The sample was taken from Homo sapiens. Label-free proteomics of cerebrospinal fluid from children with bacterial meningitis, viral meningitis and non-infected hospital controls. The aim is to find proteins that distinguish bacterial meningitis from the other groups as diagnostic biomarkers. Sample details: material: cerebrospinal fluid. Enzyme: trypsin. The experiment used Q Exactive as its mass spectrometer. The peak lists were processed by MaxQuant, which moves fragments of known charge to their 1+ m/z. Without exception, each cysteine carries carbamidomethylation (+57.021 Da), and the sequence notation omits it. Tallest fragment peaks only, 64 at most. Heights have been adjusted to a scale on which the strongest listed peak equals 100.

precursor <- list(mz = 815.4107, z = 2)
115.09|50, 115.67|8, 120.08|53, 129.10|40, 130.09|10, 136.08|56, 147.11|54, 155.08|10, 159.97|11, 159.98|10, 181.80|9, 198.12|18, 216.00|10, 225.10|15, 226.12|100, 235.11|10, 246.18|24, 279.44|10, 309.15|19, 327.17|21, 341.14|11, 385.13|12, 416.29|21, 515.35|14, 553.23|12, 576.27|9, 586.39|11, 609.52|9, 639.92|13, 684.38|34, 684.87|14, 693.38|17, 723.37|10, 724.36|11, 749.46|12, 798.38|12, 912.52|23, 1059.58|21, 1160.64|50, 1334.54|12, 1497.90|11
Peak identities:
147.11: y1
246.18: y2
416.29: y4
515.35: y5
586.39: y6
749.46: y7
912.52: y8
1059.58: y9
1160.64: y10
693.38: y12++
129.10: y1-H2O
130.09: y1-NH3
684.38: y12-H2O++
684.87: y12-NH3++
553.23: b5-H2O
198.12: int PQ-CO
226.12: int PQ
235.11: int YA
309.15: int PQT-H2O
327.17: int PQT
341.14: int DPQ
120.08: immonium F
136.08: immonium Y
Candidate: EDPQTFYYAVAVVK
Estimated confidence: 99%
PTMs: none
Explained intensity: 73%
Cleavages seen: 10 of 13
Protein's organism: Homo sapiens